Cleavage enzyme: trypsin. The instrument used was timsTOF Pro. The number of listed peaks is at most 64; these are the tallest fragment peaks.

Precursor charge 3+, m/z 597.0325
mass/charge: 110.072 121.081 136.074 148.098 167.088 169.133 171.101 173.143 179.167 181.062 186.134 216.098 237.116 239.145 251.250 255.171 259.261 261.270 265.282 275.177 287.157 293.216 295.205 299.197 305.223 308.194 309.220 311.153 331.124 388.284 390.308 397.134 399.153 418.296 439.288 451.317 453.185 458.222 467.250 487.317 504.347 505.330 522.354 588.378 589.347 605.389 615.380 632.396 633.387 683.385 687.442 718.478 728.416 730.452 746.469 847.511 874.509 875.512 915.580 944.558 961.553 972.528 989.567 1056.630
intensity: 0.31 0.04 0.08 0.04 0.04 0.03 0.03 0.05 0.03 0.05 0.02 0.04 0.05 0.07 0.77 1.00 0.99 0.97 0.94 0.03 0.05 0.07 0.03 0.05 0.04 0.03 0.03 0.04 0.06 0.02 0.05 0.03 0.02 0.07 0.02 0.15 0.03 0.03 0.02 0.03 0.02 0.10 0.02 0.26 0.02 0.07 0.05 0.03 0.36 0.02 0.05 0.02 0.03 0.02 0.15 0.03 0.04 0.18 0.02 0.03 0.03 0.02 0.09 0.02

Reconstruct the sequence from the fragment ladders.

The precursor at m/z 597.0325, charge 3+, has a neutral mass of 1788.076 Da.

y series, C-terminal end first, starting from the mass of water plus a proton (19.018):
y1 451.317: +432.299 = K(+304.21)
y2 588.378: +137.061 = H
y3 687.442: +99.064 = V
Intact peptide (MH+) less the final y ion: 1101.64 = an unread stretch

The b-ion series, read from the N-terminus, with a start of 1.007 (one proton):
b1 418.296: +417.289 = L/I with the terminal +304.21
b2 505.330: +87.034 = S
b3 633.387: +128.057 = Q
b4 746.469: +113.082 = L/I
b5 875.512: +129.043 = E
b6 989.567: +114.055 = N

Between the cleavages of b 989.567 and y 687.442, by the precursor mass: 113.08 = L/I

Calculated mass 1788.075 Da; matched peptide (+304.21)-ISQLENIVHK(+304.21). These steps cannot tell L from I.

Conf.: 0.99
Labelled peaks: y1 451.317; y2 588.378; y3 687.442; b1 418.296; b2 505.330; b3 633.387; b4 746.469; b5 875.512; b6 989.567; b2-H2O 487.317; b3-H2O 615.380; b6-NH3 972.528; a1 390.308; a3 605.389; a4 718.478; a6 961.553; int. SQLE 458.222; immonium H 110.072